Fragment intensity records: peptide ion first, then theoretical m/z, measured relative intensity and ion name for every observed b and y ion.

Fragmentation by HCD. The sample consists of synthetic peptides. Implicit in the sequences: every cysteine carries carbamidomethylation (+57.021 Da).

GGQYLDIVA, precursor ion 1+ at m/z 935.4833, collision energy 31
115.0502 | 90 "b2"
243.1088 | 999 "b3"
406.1721 | 639 "b4"
519.2562 | 400 "b5"
634.2831 | 679 "b6"
747.3672 | 230 "b7"
846.4356 | 80 "b8"

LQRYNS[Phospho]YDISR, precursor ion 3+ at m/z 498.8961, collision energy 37
175.1190 | 749 "y1"
262.1510 | 450 "y2"
375.2350 | 959 "y3"
398.2510 | 100 "b3"
490.2620 | 999 "y4"
561.3143 | 190 "b4"
653.3253 | 140 "y5"
675.3573 | 240 "b5"

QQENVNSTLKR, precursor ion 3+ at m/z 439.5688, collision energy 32
175.1190 | 460 "y1"
208.6526 | 40 "y3 2+"
257.1244 | 60 "b2"
259.1765 | 90 "y4 2+"
302.6925 | 260 "y5 2+"
303.2139 | 260 "y2"
359.7140 | 420 "y6 2+"
386.1670 | 20 "b3"
409.2481 | 300 "y7 2+"
416.2980 | 490 "y3"
466.2696 | 210 "y8 2+"
500.2100 | 80 "b4"
517.3456 | 539 "y4"
530.7909 | 170 "y9 2+"
599.2784 | 40 "b5"
604.3777 | 999 "y5"
718.4206 | 949 "y6"
817.4890 | 130 "y7"
931.5320 | 30 "y8"

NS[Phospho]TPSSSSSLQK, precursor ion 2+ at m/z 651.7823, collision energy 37
147.1128 | 70 "y1"
275.1714 | 90 "y2"
282.0486 | 80 "b2"
388.2554 | 50 "y3"
460.7378 | 170 "y9 2+"
475.2875 | 70 "y4"
562.3195 | 70 "y5"
649.3515 | 110 "y6"
736.3835 | 170 "y7"
823.4156 | 270 "y8"
920.4683 | 999 "y9"
1021.5161 | 40 "y10"

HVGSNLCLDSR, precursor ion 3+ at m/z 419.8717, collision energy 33
175.1190 | 210 "y1"
237.1346 | 300 "b2"
248.1192 | 10 "b5 2+"
262.1510 | 999 "y2"
294.1561 | 50 "b3"
304.6612 | 20 "b6 2+"
325.6500 | 20 "y5 2+"
377.1779 | 350 "y3"
381.1881 | 90 "b4"
382.1920 | 20 "y6 2+"
490.2620 | 450 "y4"
495.2310 | 649 "b5"
608.3151 | 210 "b6"
650.2927 | 410 "y5"
763.3767 | 20 "y6"
768.3458 | 30 "b7"